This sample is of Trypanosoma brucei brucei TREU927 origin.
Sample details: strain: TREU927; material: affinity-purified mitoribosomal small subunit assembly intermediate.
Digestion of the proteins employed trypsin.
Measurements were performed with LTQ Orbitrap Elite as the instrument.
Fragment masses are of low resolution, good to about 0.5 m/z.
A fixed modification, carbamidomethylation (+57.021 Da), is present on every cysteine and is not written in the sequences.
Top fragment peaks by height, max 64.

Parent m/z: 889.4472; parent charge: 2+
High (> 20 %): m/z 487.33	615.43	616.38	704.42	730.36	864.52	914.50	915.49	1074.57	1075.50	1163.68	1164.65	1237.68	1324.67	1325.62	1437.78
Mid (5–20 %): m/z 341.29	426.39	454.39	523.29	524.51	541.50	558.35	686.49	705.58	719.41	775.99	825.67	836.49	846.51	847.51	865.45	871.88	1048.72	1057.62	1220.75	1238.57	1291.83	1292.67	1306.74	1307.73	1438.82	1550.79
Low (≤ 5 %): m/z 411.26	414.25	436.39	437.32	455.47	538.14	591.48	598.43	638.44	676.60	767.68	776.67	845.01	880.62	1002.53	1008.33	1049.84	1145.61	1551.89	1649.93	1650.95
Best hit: KVIISYCPSN(+0.98)GAPNTR - secure
Mods: deamidation on N10
Chemical formula: C76H124N22O25S
Monoisotopic mass: 1776.8829 Da
Intensity explained: 94%
Bond coverage: 11 of 15
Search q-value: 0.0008
Source protein: Large ribosomal subunit protein mL43 (Tb04.3I12.430, Q583E5)
Position in protein: 11-26
Species: Trypanosoma brucei
Measured neutral mass: 1776.880 Da
Residues the ladder does not order: P8-S9, P13-R16
Peak labels: 341.29: b3; 426.39: a4; 436.39: b4-H2O; 437.32: b4-NH3; 454.39: b4; 455.47: b4 13C; 487.33: y4; 524.51: b5-NH3; 541.50: b5; 558.35: y5; 598.43: y6-NH3; 615.43: y6; 616.38: y6 13C; 676.60: a6; 686.49: b6-H2O; 704.42: b6; 705.58: b6 13C; 719.41: y13++; 730.36: y7; 775.99: y14++; 825.67: y15++; 836.49: a7; 846.51: b7-H2O; 847.51: b7-NH3; 864.52: b7; 865.45: b7 13C; 880.62: precursor-H2O++; 914.50: y9; 915.49: y9 13C; 1048.72: b9; 1049.84: b9 13C; 1057.62: y10-NH3; 1074.57: y10; 1075.50: y10 13C; 1145.61: b10-H2O; 1163.68: b10; 1164.65: b10 13C; 1220.75: b11; 1237.68: y11; 1238.57: y11 13C; 1291.83: b12; 1292.67: b12 13C; 1306.74: y12-H2O; 1324.67: y12; 1325.62: y12 13C; 1437.78: y13; 1438.82: y13 13C; 1550.79: y14; 1551.89: y14 13C; 1649.93: y15; 1650.95: y15 13C